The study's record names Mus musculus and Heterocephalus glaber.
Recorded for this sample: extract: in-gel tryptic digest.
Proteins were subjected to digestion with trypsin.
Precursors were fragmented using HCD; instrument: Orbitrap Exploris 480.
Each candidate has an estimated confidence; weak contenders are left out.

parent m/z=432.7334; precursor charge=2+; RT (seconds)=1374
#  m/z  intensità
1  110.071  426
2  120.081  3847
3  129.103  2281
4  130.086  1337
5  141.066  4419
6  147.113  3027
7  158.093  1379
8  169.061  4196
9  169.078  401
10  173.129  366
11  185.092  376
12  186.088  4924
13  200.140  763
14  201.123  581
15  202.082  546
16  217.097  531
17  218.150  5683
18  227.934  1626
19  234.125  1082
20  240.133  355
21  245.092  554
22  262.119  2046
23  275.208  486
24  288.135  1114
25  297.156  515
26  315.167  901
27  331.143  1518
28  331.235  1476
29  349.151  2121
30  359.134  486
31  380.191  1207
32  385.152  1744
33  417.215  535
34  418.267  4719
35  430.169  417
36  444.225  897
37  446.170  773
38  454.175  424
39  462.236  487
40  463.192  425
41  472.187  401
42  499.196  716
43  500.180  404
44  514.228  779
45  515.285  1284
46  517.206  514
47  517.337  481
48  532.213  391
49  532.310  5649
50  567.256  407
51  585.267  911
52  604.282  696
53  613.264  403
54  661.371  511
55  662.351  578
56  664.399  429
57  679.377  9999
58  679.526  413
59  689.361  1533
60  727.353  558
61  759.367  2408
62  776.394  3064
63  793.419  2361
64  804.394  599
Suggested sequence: ANFNSIAK [near certain]
Elemental formula: C38H61N11O12
Theoretical neutral mass: 863.4501 Da
Precursor mass error: +2.5 ppm
Bonds covered: 7 of 7
Measured neutral mass: 863.452 Da
Assignments: 120.081 = imm. F, 129.103 = y1-H2O, 130.086 = y1-NH3, 147.113 = y1, 158.093 = a2, 169.061 = b2-NH3, 186.088 = b2, 200.140 = y2-H2O, 201.123 = y2-NH3, 202.082 = internal NS, 218.150 = y2, 234.125 = internal NF-CO, 262.119 = internal NF, 297.156 = internal NSI-H2O, 315.167 = internal NSI, 331.143 = internal FNS-H2O, 331.235 = y3, 349.151 = internal FNS, 418.267 = y4, 430.169 = b4-NH3, 462.236 = internal FNSI, 463.192 = internal NFNS, 515.285 = y5-NH3, 517.206 = b5-NH3, 532.310 = y5, 661.371 = y6-H2O, 662.351 = y6-NH3, 679.377 = y6, 776.394 = y7-NH3, 793.419 = y7